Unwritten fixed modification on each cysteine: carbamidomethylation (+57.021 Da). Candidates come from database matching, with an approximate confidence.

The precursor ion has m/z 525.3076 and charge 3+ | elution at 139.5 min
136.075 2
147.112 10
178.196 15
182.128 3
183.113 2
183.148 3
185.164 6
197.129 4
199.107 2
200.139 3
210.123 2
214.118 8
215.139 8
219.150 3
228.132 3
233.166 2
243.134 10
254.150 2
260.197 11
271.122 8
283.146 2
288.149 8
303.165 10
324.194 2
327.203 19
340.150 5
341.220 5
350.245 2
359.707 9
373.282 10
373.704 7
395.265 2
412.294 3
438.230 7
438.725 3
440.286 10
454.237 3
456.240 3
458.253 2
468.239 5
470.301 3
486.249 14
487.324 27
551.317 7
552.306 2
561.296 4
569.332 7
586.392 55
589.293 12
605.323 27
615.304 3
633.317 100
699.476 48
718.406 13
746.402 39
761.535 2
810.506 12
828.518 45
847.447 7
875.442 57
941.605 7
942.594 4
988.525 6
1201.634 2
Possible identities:
1. MRPTFLEIVNLLK, confident, 99%
Calculated monoisotopic mass: 1572.9062 Da
Mass error: -3.3 ppm
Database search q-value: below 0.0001
Protein: Insulin receptor (INSR, P06213)
Organism: Homo sapiens
Residues the ladder does not order: M1-R2, P3-T4
Interpreted peaks:
136.075 2 ?
147.112 10 y1
178.196 15 ?
182.128 3 ?
183.113 2 ?
183.148 3 ?
185.164 6 ?
197.129 4 ?
199.107 2 int(PT)
200.139 3 int(NL-28)
210.123 2 ?
214.118 8 int(VN)
215.139 8 int(LE-28)
219.150 3 ?
228.132 3 int(NL)
233.166 2 ?
243.134 10 int(LE)
254.150 2 ?
260.197 11 y2
271.122 8 b2-17
283.146 2 ?
288.149 8 b2
303.165 10 ?
324.194 2 ?
327.203 19 int(IVN)
340.150 5 ?
341.220 5 int(NLL)
350.245 2 y6^2+
359.707 9 ?
373.282 10 y3
373.704 7 b6^2+
395.265 2 ?
412.294 3 ?
438.230 7 b7^2+
438.725 3 ?
440.286 10 int(IVNL)
454.237 3 ?
456.240 3 ?
458.253 2 a4
468.239 5 b4-18
470.301 3 y4-17
486.249 14 b4
487.324 27 y4
551.317 7 ?
552.306 2 ?
561.296 4 ?
569.332 7 ?
586.392 55 y5
589.293 12 ?
605.323 27 a5
615.304 3 b5-18
633.317 100 b5
699.476 48 y6
718.406 13 a6
746.402 39 b6
761.535 2 ?
810.506 12 y7-18
828.518 45 y7
847.447 7 a7
875.442 57 b7
941.605 7 y8
942.594 4 ?
988.525 6 b8
1201.634 2 b10

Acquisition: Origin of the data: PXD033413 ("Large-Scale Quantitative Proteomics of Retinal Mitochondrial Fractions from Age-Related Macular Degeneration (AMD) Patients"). Species sampled: Homo sapiens. Sample details: material: retinal pigment epithelium, organelle-enriched fraction; clinical group: no AMD (Minnesota Grading System stage 1). The sample was digested using trypsin. The mass spectrometer used for acquisition was Orbitrap Fusion Lumos.